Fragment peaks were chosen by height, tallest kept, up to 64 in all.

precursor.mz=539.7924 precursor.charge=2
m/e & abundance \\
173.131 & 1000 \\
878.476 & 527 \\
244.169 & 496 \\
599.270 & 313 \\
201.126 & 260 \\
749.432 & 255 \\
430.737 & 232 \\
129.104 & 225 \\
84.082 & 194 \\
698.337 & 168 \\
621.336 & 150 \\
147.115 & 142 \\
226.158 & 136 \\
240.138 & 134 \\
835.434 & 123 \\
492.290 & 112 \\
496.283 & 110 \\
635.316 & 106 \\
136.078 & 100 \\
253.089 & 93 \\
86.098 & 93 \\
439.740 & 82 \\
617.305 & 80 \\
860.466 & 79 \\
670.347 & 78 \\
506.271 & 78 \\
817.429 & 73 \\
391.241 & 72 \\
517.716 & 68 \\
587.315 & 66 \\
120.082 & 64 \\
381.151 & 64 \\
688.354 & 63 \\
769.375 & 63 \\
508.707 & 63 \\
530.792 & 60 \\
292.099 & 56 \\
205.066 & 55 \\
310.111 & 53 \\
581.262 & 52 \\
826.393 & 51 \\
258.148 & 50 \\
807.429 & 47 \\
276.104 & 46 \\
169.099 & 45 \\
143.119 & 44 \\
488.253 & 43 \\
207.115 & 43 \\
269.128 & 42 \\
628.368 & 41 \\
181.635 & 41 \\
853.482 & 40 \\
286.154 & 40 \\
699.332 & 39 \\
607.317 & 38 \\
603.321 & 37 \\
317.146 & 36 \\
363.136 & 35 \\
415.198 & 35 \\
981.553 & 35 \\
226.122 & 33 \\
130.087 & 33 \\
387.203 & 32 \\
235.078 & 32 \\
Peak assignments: y1 147.115 | y2 244.169 | y3 391.241 | y4 492.290 | y5 621.336 | y6 749.432 | y7 878.476 | y7^2+ 439.740 | y8^2+ 496.283 | b2 201.126 | b5 587.315 | b6 688.354 | b7 835.434 | y1-H2O 129.104 | y1-NH3 130.087 | y2-H2O 226.158 | y5-H2O 603.321 | y7-H2O 860.466 | y7-H2O^2+ 430.737 | b6-H2O 670.347 | b7-H2O 817.429 | a2 173.131 | precursor-H2O^2+ 530.792 | EK-H2O internal 240.138 | EK internal 258.148 | KETF internal 506.271 | immonium K-NH3 84.082 | immonium L/I 86.098 | immonium F 120.082
Proposed peptide: SIEKETFPK
Probability correct: 0.99
Calculated monoisotopic mass: 1077.5706 Da
Explained intensity: 70%
Bonds covered: 8 of 8
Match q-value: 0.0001
From protein: Mannose-1-phosphate guanylyltransferase 1 (CYT1, O22287)
Protein's organism: Arabidopsis thaliana
Cleavage: one end was not made by the enzyme
Residues the ladder does not order: none

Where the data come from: Sample organism: Arabidopsis thaliana. The sample: genotype: DCS1 overexpression (YFP tag); treatment: immunoprecipitation bait DCS1 (YFP tag). Digestion protease: trypsin. Data were collected with HCD fragmentation on Orbitrap Fusion.